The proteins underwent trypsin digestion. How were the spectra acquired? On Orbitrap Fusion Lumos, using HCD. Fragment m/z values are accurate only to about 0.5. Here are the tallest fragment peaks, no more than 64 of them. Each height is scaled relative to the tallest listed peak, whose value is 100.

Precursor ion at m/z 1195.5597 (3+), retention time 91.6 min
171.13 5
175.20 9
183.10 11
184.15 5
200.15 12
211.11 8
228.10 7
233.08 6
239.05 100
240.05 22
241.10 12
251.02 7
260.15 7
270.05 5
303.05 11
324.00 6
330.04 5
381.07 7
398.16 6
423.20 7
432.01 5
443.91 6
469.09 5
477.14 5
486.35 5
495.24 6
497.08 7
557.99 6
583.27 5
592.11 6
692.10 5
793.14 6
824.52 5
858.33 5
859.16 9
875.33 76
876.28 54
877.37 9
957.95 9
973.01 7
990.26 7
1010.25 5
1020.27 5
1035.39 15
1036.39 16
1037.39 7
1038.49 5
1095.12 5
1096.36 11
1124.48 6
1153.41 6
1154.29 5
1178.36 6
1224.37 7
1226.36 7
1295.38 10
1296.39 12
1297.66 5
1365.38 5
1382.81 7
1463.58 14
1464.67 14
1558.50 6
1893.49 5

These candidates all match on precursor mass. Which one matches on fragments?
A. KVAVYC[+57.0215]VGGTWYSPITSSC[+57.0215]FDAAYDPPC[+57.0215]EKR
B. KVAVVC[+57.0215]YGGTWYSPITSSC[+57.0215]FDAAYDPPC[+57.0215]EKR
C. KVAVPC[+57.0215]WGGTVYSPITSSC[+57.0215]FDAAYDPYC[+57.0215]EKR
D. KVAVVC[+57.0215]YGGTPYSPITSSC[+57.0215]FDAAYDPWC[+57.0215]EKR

D, which is KVAVVC[+57.0215]YGGTPYSPITSSC[+57.0215]FDAAYDPWC[+57.0215]EKR. Matched b and y ions: 10 for A, 12 for B, 8 for C and 20 for D.

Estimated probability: 99%
Assignments: y1 at 175.20, b2-17 at 211.11, b2 at 228.10, y2 at 303.05, b4-17 at 381.07, b4 at 398.16, y3 at 432.01, b5 at 497.08, y4 at 592.11, y6-17 at 858.33, y13^2 or b8-18 at 859.16, y6 at 875.33, y6 13C at 876.28, y7 at 990.26, b10 at 1035.39, y28^3 at 1096.36, y8 at 1153.41, y8 13C at 1154.29, y9 at 1224.37, y10 at 1295.38, y25^2 at 1464.67